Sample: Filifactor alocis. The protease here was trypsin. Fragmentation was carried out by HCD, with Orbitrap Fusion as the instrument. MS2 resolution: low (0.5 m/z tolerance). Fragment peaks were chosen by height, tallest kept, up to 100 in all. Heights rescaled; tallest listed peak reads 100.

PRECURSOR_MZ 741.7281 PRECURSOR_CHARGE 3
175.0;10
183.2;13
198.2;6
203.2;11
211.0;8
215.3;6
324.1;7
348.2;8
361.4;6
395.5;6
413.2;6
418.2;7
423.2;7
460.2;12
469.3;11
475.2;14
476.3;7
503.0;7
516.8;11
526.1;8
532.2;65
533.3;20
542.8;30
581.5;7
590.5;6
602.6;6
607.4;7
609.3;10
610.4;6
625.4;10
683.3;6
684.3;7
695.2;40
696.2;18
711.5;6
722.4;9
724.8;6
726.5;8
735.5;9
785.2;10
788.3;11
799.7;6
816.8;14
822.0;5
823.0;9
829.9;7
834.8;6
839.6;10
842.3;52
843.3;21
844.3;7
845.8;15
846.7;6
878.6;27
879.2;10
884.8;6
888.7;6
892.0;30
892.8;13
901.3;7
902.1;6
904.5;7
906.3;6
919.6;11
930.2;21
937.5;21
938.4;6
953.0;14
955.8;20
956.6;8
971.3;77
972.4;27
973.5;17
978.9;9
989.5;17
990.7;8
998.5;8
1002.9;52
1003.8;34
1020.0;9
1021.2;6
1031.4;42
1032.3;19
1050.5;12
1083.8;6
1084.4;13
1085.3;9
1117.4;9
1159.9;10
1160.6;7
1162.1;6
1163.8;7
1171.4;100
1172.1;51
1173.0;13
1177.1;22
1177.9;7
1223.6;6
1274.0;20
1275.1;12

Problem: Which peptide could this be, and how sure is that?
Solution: TTPILVADINTIEFYGGGSVR (near certain)

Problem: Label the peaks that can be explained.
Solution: y1 (175.0), y4 (418.2), y5 (475.2), y6 (532.2), y7 (695.2), y7++ (348.2), y8 (842.3), y9 (971.3), y10 (1084.4), y10++ (542.8), b4 (413.2), b5 (526.1), b6 (625.4), b6-H2O (607.4), y6 M+1 (533.3), y7 M+1 (696.2), y8 M+1 (843.3), y9 M+1 (972.4), y10 M+1 (1085.3)

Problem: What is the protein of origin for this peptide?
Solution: Amidinotransferase family protein (HMPREF0389_00349, D6GRZ3), residues 278 to 298.

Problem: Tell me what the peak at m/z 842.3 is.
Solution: m/z 842.3 is y8: the last 8 residues (FYGGGSVR), charge 1+.